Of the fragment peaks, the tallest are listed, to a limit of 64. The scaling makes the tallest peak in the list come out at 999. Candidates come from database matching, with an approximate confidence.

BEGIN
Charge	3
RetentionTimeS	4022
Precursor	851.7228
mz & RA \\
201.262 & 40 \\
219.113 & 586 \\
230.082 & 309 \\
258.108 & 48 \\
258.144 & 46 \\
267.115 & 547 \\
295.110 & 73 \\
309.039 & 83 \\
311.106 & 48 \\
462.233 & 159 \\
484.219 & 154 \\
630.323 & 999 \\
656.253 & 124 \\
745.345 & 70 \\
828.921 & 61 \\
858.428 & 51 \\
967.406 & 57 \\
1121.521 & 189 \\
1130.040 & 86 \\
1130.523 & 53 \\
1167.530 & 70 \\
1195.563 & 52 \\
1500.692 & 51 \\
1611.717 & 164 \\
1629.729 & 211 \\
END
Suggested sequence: YMEQEDTWDRDLLLDPAWEK - 90%
Modifications: none; Mass error: -2.5 ppm; Bonds covered: 7 of 19; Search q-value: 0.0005; Residues whose order the peaks leave open: E3-T7, W8-L13, P16-A17, W18-K20
Marked peaks: EQ internal at 258.108, y2-H2O at 258.144, a2 at 267.115, b2 at 295.110, y3 at 462.233, PAWE internal at 484.219, y5 at 630.323, y6 at 745.345, y13 2+ at 828.921, y7 at 858.428, y18-NH3 2+ at 1121.521, y18 2+ at 1130.040, b18-H2O 2+ at 1130.523, y19 2+ at 1195.563

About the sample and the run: Species sampled: Xenopus laevis. Digestion protease: trypsin. Instrument | Q Exactive Plus.